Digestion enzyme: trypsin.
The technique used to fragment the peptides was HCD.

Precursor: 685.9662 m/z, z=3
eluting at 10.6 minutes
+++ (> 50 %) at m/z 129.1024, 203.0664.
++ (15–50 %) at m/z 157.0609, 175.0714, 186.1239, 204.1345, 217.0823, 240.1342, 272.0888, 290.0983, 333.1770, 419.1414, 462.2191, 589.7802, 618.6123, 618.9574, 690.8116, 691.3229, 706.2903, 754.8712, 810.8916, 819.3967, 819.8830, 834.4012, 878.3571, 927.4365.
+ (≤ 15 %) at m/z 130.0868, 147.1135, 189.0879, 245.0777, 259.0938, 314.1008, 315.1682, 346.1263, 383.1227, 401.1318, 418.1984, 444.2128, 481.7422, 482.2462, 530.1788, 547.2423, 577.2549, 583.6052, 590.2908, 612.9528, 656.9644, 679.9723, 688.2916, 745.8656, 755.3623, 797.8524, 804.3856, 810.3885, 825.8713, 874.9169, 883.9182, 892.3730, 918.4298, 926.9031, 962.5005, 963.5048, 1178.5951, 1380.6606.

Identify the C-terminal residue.
K (lysine).

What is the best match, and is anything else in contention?
SDSEEKSDSEKKEDEEGK
Certainty: high, 99%

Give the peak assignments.
y(1)-H2O at 129.1024, y(1)-NH3 at 130.0868, y(1) at 147.1135, a(2) at 175.0714, y(2)-H2O at 186.1239, internal SE-CO at 189.0879, b(2) at 203.0664, y(2) at 204.1345, internal SE at 217.0823, internal ED at 245.0777, internal EE at 259.0938, b(3)-H2O at 272.0888, b(3) at 290.0983, y(3)-H2O at 315.1682, y(3) at 333.1770, internal SEE at 346.1263, b(4)-H2O at 401.1318, b(4) at 419.1414, y(4)-H2O at 444.2128, y(4) at 462.2191, y(8)++ at 481.7422, y(8)++ 13C at 482.2462, b(5)-H2O at 530.1788, y(10)++ at 589.7802, y(16)+++ at 618.6123, y(12)++ at 690.8116, y(6) at 706.2903